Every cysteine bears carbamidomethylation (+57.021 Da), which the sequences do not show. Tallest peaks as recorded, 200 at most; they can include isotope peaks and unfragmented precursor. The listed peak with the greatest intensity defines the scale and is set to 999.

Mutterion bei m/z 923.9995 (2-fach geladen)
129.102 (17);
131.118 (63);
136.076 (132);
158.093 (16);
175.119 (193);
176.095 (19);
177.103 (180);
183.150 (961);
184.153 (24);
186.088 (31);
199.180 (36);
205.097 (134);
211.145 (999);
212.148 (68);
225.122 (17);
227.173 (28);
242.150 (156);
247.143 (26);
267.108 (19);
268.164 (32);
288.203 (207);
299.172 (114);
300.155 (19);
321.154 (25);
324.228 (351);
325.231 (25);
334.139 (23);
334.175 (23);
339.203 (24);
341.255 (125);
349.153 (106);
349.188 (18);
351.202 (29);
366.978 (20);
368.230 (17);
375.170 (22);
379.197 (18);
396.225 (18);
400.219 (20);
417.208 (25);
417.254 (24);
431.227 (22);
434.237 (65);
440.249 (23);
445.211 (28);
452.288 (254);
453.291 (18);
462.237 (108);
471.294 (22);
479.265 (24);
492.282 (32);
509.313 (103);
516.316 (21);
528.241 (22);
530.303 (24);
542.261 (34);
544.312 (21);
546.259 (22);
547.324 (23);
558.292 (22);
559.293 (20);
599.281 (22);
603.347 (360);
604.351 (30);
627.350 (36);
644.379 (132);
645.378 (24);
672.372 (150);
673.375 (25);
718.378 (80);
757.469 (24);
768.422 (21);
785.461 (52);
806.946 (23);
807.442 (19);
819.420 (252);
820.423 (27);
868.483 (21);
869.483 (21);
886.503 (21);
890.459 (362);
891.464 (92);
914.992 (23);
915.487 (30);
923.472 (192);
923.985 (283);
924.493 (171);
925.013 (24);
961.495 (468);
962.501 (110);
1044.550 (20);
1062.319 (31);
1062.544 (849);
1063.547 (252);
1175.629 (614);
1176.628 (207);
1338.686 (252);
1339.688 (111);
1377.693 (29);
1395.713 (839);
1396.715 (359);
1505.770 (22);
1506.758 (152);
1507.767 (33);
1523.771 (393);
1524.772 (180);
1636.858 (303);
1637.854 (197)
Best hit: PILQGYLTAATDSVEIR
Conf.: 0.99
Formula: C82H135N21O27; Calculated mass: 1845.9836 Da; Error: +0.4 ppm; Intensity explained: 83%; Bonds covered: 14 of 16; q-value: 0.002; From protein: Adenylate cyclase (Pden_0074, A1AY47)
Fragment assignments:
* 175.12 = y1 +R
* 288.20 = y2 +I
* 516.32 = y4 +VE
* 603.35 = y5 +S
* 718.38 = y6 +D
* 819.42 = y7 +T
* 890.46 = y8 +A
* 961.50 = y9 +A
* 1062.54 = y10 +T
* 1175.63 = y11 +L
* 1338.69 = y12 +Y
* 1395.71 = y13 +G
* 1523.77 = y14 +Q
* 1636.86 = y15 +L
* 211.15 = b2 +PI
* 324.23 = b3 +L
* 452.29 = b4 +Q
* 509.31 = b5 +G
* 672.37 = b6 +Y
* 785.46 = b7 +L
* 886.50 = b8 +T
* 158.09 = y1-NH3
* 400.22 = y3-NH3
* 1377.69 = y13-H2O
* 1505.77 = y14-H2O
* 1506.76 = y14-NH3
* 492.28 = b5-NH3
* 183.15 = a2
* 644.38 = a6
* 914.99 = precursor-H2O^2+
* 915.49 = precursor-NH3^2+
* 186.09 = int(QG)
* 242.15 = int(LQ)
* 299.17 = int(LQG)
* 334.18 = int(GYL)
* 349.15 = int(QGY)
* 462.24 = int(LQGY)
* 136.08 = imm(Y)
* 184.15 = a2 13C
* 212.15 = b2 13C
* 325.23 = b3 13C
* 453.29 = b4 13C
* 604.35 = y5 13C
* 645.38 = a6 13C
* 673.38 = b6 13C
* 820.42 = y7 13C
* 891.46 = y8 13C
* 962.50 = y9 13C
* 1063.55 = y10 13C
* 1176.63 = y11 13C
* 1339.69 = y12 13C
* 1396.72 = y13 13C
* 1507.77 = y14-NH3 13C
* 1524.77 = y14 13C
* 1637.85 = y15 13C

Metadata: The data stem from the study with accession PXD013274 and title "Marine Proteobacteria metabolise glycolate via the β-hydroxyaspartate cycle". The analysed material came from Paracoccus denitrificans PD1222. The study asks how marine Proteobacteria assimilate glyoxylate derived from glycolate, and proposes the β-hydroxyaspartate cycle. The proteome of Paracoccus denitrificans grown on glycolate was compared with growth on succinate, with four replicate cultures per carbon source. Sample details: strain: PD1222; material: cells; time: mid-exponential phase; extract: SDS lysate, tryptic peptides (SP3). The protease used was trypsin. The instrument in this experiment was Q Exactive.